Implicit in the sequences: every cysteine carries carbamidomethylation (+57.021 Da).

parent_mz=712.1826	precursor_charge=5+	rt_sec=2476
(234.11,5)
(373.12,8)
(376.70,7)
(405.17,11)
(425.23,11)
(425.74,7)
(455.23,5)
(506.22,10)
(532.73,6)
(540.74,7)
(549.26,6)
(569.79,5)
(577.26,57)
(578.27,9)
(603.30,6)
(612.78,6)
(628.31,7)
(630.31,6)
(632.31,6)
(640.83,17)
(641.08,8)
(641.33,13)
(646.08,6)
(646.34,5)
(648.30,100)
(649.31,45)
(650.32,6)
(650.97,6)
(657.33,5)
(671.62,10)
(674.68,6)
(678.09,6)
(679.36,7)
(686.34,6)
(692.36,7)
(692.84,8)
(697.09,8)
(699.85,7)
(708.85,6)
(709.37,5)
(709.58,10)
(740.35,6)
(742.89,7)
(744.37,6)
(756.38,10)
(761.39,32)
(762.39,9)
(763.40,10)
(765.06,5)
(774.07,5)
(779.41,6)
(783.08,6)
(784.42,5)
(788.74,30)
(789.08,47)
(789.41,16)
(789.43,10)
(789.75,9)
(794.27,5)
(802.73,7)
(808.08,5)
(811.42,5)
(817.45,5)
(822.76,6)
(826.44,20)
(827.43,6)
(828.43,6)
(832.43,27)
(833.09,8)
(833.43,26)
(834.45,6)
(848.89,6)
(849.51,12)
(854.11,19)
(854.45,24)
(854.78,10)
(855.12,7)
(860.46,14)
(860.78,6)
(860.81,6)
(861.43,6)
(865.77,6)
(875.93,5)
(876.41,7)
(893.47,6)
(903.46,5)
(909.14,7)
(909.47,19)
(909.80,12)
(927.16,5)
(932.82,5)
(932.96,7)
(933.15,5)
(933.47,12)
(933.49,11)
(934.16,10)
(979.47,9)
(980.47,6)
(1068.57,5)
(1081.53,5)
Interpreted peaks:
234.11: y2 +SK
405.17: y4 +GN
506.22: y5 +T
577.26: y6 +A
648.30: y7 +A
761.39: y8 +L
832.43: y9 +A
979.47: y10 +M[Oxidation]
876.41: y18++
763.40: y23+++
789.08: b23+++
909.47: b26+++ +ITM[Oxidation]
630.31: y7-H2O
744.37: y8-NH3
826.44: y17++ or b24+++
578.27: y6 iso1
649.31: y7 iso1
762.39: y8 iso1
980.47: y10 iso1
Candidates, best first:
1. TKPHINIGTIGHVDHGKTTLTAAITM[Oxidation]ALAATGNSK: 99%
PTMs: oxidation on M26; Error: -1.8 ppm; Bonds covered: 11 of 34; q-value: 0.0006

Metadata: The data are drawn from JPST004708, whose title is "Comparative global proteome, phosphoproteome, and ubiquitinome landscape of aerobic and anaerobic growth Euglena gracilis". The sample is from Euglena gracilis. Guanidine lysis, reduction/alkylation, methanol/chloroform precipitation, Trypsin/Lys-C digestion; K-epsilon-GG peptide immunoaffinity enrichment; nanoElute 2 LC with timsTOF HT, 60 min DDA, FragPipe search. Sample conditions: strain: NIES-48; material: cells; treatment: aerobic; medium: nitrogen-free modified Cramer-Myers medium pH 3.5; extract: K-epsilon-GG ubiquitin remnant peptide enrichment; method: timsTOF HT, 60 min gradient, DDA. The enzyme used for digestion was trypsin. Fragments were measured at unit resolution, so match them within 0.5 m/z.